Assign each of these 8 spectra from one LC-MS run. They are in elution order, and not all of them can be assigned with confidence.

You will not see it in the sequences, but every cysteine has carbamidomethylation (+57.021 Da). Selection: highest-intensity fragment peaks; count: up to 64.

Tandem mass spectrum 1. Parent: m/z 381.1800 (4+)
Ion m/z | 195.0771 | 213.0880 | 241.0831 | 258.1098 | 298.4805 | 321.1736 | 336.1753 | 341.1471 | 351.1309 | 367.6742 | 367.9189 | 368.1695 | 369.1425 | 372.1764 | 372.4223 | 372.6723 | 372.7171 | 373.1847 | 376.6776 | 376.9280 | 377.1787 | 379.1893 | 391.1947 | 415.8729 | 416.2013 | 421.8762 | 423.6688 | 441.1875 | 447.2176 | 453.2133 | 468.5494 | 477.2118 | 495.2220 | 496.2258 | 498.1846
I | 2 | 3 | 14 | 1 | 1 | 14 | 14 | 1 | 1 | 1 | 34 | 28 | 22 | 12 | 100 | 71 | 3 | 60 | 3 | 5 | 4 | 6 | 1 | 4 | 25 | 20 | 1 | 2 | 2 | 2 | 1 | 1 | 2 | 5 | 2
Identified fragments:
y3 +S(+27.99)TR	391.1947
y5^2 +IH	321.1736
y7^2 +HD	447.2176
y7^3	298.4805
y8^3 +L	336.1753
y9^3 +E	379.1893
y10^3 +Q	421.8762
b7^2	441.1875
y3-18	373.1847
b2-18	241.0831
b3-18	369.1425
b4-18	498.1846
p-18^4	376.6776
p-17^4	376.9280
internal ELHD	495.2220
p-17^4 isotope	377.1787
Hits:
1) EEQELHDIHS(+27.99)TR (0.50)
2) EEQELHDIHST(+27.99)R (0.40)

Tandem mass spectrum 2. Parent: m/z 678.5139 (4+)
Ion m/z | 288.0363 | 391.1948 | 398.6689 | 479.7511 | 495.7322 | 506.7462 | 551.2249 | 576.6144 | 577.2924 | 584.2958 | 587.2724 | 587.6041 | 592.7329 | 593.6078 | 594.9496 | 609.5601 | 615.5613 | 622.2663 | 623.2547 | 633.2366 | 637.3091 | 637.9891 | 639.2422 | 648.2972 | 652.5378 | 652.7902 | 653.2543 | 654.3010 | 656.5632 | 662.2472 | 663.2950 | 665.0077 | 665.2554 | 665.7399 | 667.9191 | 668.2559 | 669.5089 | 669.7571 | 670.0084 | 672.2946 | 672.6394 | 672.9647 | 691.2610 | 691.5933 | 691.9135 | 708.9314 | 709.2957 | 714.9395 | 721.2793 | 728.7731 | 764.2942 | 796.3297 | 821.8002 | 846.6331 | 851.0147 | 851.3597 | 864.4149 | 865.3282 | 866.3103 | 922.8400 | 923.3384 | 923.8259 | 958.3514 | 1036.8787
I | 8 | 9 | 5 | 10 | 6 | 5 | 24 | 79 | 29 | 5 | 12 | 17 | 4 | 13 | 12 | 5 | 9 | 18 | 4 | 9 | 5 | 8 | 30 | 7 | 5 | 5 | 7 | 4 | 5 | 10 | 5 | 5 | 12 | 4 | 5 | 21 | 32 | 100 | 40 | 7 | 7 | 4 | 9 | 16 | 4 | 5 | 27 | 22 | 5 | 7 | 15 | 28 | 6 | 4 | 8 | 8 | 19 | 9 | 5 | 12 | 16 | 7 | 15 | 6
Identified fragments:
y3 +SER	391.1948
y4 +C	551.2249
y5 +A	622.2663
y6 +S	709.2957
y7 +S	796.3297
y7^2	398.6689
y11^2	592.7329
b12^2	728.7731
b13^2 +A	764.2942
b14^2 +N(+0.98)	821.8002
b15^2 +S	865.3282
b16^2 +D	922.8400
b16^3	615.5613
b17^2 +A	958.3514
b17^3	639.2422
b18^3 +S	668.2559
b11-18^2	662.2472
b19-17^2	1036.8787
b16^2 isotope	923.3384
Hits:
1) RYESYGMHSDDDAN(+0.98)SDASSACSER (0.90)
Order taken from the database: R1-D12, S22-R24

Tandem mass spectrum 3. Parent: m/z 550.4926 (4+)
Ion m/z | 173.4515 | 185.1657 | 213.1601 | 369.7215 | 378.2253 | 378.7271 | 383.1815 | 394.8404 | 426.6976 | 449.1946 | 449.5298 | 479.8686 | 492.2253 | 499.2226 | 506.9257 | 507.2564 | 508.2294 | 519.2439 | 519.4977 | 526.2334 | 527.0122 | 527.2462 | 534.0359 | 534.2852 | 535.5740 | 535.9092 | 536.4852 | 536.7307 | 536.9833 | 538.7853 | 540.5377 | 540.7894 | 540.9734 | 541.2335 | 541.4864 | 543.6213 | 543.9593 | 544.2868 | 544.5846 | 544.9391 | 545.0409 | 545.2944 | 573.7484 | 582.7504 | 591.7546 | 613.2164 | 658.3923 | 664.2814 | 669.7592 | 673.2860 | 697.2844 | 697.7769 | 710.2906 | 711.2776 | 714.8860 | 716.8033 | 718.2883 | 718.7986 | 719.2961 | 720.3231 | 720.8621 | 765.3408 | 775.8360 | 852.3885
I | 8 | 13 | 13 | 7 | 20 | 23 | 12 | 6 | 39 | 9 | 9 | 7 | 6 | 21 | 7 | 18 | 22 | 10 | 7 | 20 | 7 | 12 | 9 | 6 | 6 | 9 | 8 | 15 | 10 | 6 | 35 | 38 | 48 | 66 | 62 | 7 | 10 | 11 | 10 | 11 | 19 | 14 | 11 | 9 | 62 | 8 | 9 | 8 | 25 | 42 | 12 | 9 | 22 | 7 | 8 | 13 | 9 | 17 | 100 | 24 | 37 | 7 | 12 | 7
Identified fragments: nothing assigned
Hits: no peptide assigned

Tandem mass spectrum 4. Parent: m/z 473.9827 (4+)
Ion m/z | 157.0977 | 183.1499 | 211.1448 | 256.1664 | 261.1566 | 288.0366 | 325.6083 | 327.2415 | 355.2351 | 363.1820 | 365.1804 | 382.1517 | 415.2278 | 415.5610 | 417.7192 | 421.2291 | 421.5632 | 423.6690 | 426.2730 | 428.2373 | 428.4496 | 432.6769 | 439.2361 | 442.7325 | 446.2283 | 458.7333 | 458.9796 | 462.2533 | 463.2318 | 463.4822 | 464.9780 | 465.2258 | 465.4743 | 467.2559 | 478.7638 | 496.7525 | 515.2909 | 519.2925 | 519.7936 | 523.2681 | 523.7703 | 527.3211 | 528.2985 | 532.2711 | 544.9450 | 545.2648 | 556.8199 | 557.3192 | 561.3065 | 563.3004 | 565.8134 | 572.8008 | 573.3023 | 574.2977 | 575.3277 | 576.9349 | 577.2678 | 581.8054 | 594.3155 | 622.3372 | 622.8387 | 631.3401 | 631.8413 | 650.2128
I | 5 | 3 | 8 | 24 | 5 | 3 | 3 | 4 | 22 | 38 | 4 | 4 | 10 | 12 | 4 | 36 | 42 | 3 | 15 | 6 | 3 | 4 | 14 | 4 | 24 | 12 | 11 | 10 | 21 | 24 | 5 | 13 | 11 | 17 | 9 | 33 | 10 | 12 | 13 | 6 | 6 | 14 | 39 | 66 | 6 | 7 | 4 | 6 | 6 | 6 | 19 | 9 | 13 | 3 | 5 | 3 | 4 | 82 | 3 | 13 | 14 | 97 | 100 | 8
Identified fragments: nothing assigned
Hits: not identified

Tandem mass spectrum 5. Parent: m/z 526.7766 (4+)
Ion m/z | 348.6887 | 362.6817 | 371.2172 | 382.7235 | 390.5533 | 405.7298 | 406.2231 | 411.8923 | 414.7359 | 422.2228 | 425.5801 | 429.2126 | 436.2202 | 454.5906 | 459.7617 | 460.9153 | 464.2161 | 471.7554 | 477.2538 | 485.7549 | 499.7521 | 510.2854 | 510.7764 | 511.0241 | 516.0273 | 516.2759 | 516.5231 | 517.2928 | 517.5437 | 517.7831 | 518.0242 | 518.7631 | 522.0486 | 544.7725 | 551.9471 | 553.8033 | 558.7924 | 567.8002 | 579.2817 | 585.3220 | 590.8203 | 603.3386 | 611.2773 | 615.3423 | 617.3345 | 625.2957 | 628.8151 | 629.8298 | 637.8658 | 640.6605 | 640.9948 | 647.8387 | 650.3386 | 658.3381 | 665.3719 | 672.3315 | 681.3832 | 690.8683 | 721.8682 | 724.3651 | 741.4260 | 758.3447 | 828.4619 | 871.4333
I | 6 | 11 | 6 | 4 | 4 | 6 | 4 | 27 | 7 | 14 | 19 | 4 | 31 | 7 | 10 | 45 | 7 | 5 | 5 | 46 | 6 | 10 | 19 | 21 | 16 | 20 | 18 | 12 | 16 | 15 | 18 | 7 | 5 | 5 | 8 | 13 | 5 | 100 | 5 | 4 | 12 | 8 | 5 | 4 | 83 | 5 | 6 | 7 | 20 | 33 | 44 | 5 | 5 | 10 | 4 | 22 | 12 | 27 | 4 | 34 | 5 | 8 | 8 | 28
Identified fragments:
y7^2	459.7617
y8^2 +T	510.2854
y9^2 +S(+27.99)	567.8002
y10^2 +V	617.3345
y10^3	411.8923
y11^2 +F	690.8683
y11^3	460.9153
y16^3	640.6605
b6	625.2957
b7 +V	724.3651
b7^2	362.6817
b8 +F	871.4333
b8^2	436.2202
b9^2 +V	485.7549
y3-17	477.2538
y9-18^2	558.7924
y16^3 isotope	640.9948
Hits:
1) AISHTDVFVS(+27.99)TPVLDRYR (0.35)

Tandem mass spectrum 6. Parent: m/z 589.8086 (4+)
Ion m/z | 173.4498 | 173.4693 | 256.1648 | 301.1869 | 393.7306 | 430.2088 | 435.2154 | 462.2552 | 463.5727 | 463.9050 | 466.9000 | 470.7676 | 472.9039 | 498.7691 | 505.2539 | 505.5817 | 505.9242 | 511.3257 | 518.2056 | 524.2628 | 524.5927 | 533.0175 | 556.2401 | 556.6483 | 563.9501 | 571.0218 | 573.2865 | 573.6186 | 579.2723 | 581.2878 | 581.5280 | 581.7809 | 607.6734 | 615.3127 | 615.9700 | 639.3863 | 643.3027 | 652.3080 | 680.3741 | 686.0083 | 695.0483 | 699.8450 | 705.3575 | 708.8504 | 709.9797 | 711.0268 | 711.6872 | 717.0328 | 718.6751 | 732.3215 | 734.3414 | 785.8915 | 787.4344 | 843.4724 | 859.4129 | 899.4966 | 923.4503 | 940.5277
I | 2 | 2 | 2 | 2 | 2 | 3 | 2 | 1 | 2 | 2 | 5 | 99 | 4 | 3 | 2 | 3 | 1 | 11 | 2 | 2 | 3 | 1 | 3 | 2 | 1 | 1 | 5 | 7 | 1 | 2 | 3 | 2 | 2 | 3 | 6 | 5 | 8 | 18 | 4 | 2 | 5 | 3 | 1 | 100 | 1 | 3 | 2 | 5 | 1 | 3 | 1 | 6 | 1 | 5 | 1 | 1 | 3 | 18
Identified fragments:
y3 +GPK	301.1869
y5 +PI	511.3257
y5^2	256.1648
y6 +Q	639.3863
y7^2 +F	393.7306
y8 +G	843.4724
y9 +P	940.5277
y9^2	470.7676
b4	518.2056
b11^2	652.3080
b11^3	435.2154
b12^2 +L	708.8504
b12^3	472.9039
b13^3 +P	505.2539
b14^2 +G	785.8915
b14^3	524.2628
b15^2 +F	859.4129
b15^3	573.2865
b16^2 +Q	923.4503
b16^3	615.9700
b18^3 +PI	686.0083
y9-17^2	462.2552
b11-18^2	643.3027
b12-18^2	699.8450
internal PGFQ	430.2088
b14^3 isotope	524.5927
b15^3 isotope	573.6186
Hits:
1) RMDDQRVTVN(+0.98)SLPGFQPIGPK (0.75)
2) RMDDQ(+0.98)RVTVNSLPGFQPIGPK (0.10)

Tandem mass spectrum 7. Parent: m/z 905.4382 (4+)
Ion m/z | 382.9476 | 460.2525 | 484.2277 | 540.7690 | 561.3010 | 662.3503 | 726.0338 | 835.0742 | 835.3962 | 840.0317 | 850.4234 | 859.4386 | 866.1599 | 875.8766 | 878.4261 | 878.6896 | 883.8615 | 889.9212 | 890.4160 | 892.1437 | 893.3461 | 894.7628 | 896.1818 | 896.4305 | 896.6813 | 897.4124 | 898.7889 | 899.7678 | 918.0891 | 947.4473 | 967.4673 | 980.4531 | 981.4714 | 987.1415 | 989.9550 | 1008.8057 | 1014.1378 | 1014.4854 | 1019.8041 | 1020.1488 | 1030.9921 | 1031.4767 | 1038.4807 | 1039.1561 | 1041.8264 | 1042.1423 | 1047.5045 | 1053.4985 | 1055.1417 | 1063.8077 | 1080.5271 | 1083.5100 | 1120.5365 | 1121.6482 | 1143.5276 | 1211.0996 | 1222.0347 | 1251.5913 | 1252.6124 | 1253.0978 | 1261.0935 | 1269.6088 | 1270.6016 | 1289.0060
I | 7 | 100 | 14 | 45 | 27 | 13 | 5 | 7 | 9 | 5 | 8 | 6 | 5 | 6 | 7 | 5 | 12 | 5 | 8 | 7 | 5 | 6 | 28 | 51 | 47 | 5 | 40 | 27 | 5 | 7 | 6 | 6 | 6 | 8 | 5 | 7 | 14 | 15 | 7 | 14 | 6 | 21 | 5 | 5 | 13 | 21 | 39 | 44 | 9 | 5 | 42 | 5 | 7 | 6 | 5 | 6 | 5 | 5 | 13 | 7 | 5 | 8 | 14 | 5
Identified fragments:
y4	460.2525
y5 +T	561.3010
y6 +T	662.3503
y8 +ST	850.4234
y23^2	1269.6088
b8^2	484.2277
b9 +I	1080.5271
b9^2	540.7690
b27^3	1019.8041
b28^3 +T	1053.4985
y23-17^2	1261.0935
Hits:
1) HDREMVQAIPPINYPQMTALNCTSSTTTPTSR picked at isotope +1 (0.60)

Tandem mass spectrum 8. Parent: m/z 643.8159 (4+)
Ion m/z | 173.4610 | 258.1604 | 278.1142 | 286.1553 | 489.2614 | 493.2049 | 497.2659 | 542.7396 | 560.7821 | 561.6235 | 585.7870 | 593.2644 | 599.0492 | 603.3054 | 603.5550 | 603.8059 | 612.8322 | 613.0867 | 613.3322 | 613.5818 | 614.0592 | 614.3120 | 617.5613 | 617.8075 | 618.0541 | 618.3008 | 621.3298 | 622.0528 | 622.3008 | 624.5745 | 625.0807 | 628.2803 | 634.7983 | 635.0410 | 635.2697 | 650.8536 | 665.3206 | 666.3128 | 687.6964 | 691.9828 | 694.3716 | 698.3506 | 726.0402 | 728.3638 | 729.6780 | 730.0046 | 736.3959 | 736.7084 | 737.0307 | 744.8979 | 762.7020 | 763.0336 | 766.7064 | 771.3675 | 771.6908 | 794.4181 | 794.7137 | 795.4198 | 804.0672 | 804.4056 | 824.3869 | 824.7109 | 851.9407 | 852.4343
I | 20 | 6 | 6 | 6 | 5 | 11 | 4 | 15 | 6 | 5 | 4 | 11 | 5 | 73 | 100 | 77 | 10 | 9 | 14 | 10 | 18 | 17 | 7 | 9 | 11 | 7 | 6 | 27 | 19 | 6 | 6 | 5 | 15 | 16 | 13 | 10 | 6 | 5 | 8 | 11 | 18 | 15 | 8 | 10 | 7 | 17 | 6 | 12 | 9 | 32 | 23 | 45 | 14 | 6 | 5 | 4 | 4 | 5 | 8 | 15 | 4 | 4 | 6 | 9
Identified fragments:
y10^2	650.8536
y11^2 +S	694.3716
y12^2 +T	744.8979
y13^2 +V	794.4181
y14^2 +D	851.9407
b9^2	493.2049
b10^2 +V	542.7396
b11^2 +T	593.2644
b14^2 +SLR	771.3675
Hits:
1) MGHSNTEIDVTSLRTPELTWER (0.60)

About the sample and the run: Sample: Mus musculus. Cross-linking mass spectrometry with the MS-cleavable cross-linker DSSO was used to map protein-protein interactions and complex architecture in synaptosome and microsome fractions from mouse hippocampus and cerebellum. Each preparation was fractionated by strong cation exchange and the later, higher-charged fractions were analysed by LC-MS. The sample: run type: fraction series; strain: C57BL/6; material: cerebellum; extract: synaptosome fraction; treatment: DSSO cross-linking; fraction: SCX fraction 19. Proteolytic enzyme: trypsin. The instrument in this experiment was LTQ Orbitrap Elite; ions were fragmented by CID.